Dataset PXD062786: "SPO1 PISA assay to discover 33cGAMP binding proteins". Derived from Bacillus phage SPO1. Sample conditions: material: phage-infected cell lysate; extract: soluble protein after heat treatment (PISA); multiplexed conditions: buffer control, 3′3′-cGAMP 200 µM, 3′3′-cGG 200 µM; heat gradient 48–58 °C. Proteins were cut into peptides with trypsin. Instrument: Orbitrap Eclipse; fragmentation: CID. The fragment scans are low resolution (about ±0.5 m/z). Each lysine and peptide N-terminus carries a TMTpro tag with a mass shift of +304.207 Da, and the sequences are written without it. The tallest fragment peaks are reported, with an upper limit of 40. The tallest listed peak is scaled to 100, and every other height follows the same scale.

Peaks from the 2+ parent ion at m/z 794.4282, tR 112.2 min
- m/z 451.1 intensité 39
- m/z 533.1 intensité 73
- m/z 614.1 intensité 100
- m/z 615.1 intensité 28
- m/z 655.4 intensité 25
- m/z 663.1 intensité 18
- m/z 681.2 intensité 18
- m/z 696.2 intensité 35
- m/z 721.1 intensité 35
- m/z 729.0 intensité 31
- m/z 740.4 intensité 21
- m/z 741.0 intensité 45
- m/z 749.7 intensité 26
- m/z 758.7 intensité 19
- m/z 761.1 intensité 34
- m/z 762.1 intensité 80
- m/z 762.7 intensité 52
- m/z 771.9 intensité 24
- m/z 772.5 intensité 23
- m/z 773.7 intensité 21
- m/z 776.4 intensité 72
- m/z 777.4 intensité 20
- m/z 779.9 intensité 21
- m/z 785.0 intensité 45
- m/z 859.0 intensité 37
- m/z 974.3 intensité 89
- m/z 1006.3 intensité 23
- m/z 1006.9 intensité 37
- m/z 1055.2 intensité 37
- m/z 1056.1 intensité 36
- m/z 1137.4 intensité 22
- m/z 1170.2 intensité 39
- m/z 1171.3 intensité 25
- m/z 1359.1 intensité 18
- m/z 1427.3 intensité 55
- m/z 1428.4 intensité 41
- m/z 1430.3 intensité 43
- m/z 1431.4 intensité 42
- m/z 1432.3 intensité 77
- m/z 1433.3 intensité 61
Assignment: LDYYDYK
Assignment confidence: very strong, 99%
Formula: C63[13C]14H112N10[15N]4O21 | Mass error: -3.7 ppm | Bond coverage: 6 of 6 | Precursor neutral mass: 1586.842 Da | Residues whose order the peaks leave open: none
Peak assignments:
- m/z 451.1 intensité 39 = y1
- m/z 533.1 intensité 73 = b2
- m/z 614.1 intensité 100 = y2
- m/z 615.1 intensité 28 = y2 iso1
- m/z 655.4 intensité 25 = ?
- m/z 663.1 intensité 18 = ?
- m/z 681.2 intensité 18 = ?
- m/z 696.2 intensité 35 = b3
- m/z 721.1 intensité 35 = ?
- m/z 729.0 intensité 31 = y3
- m/z 740.4 intensité 21 = ?
- m/z 741.0 intensité 45 = ?
- m/z 749.7 intensité 26 = ?
- m/z 758.7 intensité 19 = ?
- m/z 761.1 intensité 34 = ?
- m/z 762.1 intensité 80 = ?
- m/z 762.7 intensité 52 = ?
- m/z 771.9 intensité 24 = ?
- m/z 772.5 intensité 23 = ?
- m/z 773.7 intensité 21 = ?
- m/z 776.4 intensité 72 = ?
- m/z 777.4 intensité 20 = ?
- m/z 779.9 intensité 21 = ?
- m/z 785.0 intensité 45 = p-H2O²⁺
- m/z 859.0 intensité 37 = b4
- m/z 974.3 intensité 89 = b5
- m/z 1006.3 intensité 23 = ?
- m/z 1006.9 intensité 37 = ?
- m/z 1055.2 intensité 37 = y5
- m/z 1056.1 intensité 36 = ?
- m/z 1137.4 intensité 22 = b6
- m/z 1170.2 intensité 39 = y6
- m/z 1171.3 intensité 25 = y6 iso1
- m/z 1359.1 intensité 18 = ?
- m/z 1427.3 intensité 55 = ?
- m/z 1428.4 intensité 41 = ?
- m/z 1430.3 intensité 43 = ?
- m/z 1431.4 intensité 42 = ?
- m/z 1432.3 intensité 77 = ?
- m/z 1433.3 intensité 61 = ?